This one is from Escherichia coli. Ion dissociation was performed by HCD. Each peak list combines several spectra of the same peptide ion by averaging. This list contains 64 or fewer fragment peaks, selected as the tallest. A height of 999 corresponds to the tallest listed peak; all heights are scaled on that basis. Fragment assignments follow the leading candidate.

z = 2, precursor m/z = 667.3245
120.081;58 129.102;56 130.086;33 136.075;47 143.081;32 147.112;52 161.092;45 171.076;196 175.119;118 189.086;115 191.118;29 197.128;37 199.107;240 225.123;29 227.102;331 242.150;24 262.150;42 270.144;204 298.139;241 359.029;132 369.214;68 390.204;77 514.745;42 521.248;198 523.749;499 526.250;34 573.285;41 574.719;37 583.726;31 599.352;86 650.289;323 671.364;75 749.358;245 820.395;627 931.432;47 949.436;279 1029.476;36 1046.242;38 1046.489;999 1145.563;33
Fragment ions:
* 161.092 = a2
* 171.076 = b2-H2O
* 175.119 = y1
* 189.086 = b2
* 197.128 = int(VP)
* 199.107 = int(PE-CO)
* 227.102 = int(PE)
* 262.150 = y2
* 270.144 = b3-H2O
* 298.139 = int(PEA)
* 390.204 = y3
* 514.745 = y9-H2O^2+
* 521.248 = y4
* 523.749 = y9^2+
* 526.250 = int(PEAVE)
* 573.285 = y10^2+
* 650.289 = y5
* 749.358 = y6
* 820.395 = y7
* 931.432 = y8-H2O
* 949.436 = y8
* 1046.489 = y9
* 1145.563 = y10
First choice: STVPEAVEMQSR
Conf.: firm
Molecular formula: C54H92N16O21S; Cleavages seen: 10 of 11; Organism: Escherichia coli; Order taken from the database: S1-T2